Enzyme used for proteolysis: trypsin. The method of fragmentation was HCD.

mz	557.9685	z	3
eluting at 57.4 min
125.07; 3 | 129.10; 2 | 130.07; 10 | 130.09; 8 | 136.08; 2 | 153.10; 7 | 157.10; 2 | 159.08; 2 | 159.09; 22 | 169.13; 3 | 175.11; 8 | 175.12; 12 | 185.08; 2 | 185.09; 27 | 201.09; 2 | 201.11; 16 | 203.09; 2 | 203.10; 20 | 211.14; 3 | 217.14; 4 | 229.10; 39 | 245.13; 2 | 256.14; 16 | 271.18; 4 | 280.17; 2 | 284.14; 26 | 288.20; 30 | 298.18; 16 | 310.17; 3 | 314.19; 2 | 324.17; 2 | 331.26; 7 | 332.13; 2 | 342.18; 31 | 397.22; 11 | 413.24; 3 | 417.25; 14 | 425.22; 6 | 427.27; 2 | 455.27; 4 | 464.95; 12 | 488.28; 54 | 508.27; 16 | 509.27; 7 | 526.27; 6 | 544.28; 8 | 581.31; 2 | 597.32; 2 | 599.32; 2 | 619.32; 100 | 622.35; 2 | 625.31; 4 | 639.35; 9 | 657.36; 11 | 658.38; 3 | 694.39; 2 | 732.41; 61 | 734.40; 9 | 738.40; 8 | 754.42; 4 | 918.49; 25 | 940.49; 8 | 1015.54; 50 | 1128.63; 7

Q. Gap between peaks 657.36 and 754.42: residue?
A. The difference is 97.06, which corresponds to proline (P), residue mass 97.05.

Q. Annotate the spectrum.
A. 175.12: y1 | 288.20: y2 | 417.25: y3 | 488.28: y4 | 619.32: y5 | 310.17: y5^2 | 732.41: y6 | 918.49: y7 | 1015.54: y8 | 508.27: y8^2 | 1128.63: y9 | 203.10: b2 | 413.24: b4 | 544.28: b5 | 657.36: b6 | 754.42: b7 | 940.49: b8 | 271.18: y2-17 | 185.09: b2-18 | 298.18: b3-18 | 526.27: b5-18 | 639.35: b6-18 | 175.11: a2 | 201.11: PM-28 internal | 203.09: MA internal | 211.14: LP internal | 217.14: ML-28 internal | 229.10: PM internal | 245.13: ML internal | 256.14: PW-28 internal | 284.14: PW internal | 332.13: MAE internal | 342.18: LPM internal | 397.22: LPW internal | 455.27: LPML internal | 625.31: PMLPW internal | 738.40: PMLPWL internal | 159.09: imm. W

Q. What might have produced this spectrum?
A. TTLPMLPWLMAEIR
Estimated confidence: 0.99

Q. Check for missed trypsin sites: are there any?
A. No site was missed.

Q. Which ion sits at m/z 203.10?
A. The peak at m/z 203.10 is assigned to b2, which represents the first 2 residues (TT), charge 1+.

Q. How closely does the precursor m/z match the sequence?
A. We calculate m/z 557.9702, so the error is -3.1 ppm.